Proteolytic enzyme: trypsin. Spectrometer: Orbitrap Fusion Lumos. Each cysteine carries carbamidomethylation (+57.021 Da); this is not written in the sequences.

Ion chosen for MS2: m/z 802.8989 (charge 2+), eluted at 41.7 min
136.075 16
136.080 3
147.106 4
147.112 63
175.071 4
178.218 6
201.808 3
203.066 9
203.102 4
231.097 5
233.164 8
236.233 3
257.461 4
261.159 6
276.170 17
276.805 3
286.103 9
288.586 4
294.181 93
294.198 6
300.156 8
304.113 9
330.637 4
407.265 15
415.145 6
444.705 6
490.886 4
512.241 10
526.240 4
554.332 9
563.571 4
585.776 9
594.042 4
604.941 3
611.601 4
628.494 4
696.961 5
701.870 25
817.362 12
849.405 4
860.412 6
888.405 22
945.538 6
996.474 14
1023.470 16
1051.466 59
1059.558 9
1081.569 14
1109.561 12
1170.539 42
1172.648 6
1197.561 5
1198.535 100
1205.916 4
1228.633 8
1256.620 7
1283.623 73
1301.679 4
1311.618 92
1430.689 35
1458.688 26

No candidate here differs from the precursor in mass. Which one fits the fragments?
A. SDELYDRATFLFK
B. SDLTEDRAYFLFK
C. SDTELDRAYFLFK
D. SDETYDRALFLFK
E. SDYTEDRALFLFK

Candidate C.

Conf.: 0.95
Alternatives: SDTELRDAYFLFK [0.05]
Annotation, taking the likeliest candidate: 136.075 imm Y; 147.112 y1+; 175.071 a2+; 203.066 b2+; 203.102 int. TE-CO; 231.097 int. TE; 233.164 int. FL-CO; 261.159 int. FL; 276.170 y2-H2O+; 286.103 b3-H2O+; 294.181 y2+; 304.113 b3+; 407.265 y3+; 415.145 b4-H2O+; 444.705 b8++; 526.240 b9++; 554.332 y4+; 701.870 y11++; 817.362 b7+; 860.412 a8+; 888.405 b8+; 1023.470 a9+; 1051.466 b9+; 1059.558 y8+; 1170.539 a10+; 1172.648 y9+; 1198.535 b10+; 1283.623 a11+; 1301.679 y10+; 1311.618 b11+; 1430.689 a12+; 1458.688 b12+